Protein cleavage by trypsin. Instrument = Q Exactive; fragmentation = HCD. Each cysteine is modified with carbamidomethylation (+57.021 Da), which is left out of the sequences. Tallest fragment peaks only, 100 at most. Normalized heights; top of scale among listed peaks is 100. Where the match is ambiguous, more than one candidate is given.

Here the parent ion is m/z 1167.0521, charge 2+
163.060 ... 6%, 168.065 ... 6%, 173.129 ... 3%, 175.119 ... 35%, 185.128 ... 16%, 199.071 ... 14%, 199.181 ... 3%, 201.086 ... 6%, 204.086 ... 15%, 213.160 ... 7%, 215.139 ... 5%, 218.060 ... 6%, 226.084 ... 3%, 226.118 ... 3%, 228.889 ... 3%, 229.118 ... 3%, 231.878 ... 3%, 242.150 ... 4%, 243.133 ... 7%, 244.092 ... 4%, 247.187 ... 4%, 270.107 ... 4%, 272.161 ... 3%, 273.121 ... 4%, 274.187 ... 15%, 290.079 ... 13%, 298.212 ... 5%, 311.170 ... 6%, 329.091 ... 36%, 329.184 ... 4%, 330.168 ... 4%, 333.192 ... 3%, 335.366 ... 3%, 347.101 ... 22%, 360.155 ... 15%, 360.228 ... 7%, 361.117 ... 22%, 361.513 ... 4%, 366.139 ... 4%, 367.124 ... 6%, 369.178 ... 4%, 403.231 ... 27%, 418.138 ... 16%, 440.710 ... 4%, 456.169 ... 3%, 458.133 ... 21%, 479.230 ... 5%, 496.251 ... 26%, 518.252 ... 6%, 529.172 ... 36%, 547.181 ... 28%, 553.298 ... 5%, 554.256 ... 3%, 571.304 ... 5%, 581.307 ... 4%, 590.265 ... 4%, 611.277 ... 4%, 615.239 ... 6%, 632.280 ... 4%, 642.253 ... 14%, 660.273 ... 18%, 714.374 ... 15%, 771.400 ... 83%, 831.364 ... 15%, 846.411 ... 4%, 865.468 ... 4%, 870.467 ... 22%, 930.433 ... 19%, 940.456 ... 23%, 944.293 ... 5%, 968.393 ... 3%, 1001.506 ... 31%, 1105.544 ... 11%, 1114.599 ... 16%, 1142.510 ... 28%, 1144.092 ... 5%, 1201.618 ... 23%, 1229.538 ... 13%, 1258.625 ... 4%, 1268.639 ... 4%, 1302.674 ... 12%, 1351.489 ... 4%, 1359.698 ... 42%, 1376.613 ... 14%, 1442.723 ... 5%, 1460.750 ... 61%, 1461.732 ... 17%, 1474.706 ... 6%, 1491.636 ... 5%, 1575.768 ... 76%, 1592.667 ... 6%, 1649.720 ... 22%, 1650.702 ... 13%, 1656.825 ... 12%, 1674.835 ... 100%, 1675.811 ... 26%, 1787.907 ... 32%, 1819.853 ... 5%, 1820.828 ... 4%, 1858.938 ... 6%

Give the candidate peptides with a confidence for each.
  ALIESGLGTDFSPDVGYN[+0.9840]GYTR: 0.99

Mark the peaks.
175.119 y1
496.251 y4
611.277 y5
831.364 y7
930.433 y8
1142.510 y10
1229.538 y11
1376.613 y12
1491.636 y13
1592.667 y14
1649.720 y15
185.128 b2
298.212 b3
571.304 b6
479.230 y4-NH3
553.298 b6-H2O
1819.853 b18-H2O
1820.828 b18-NH3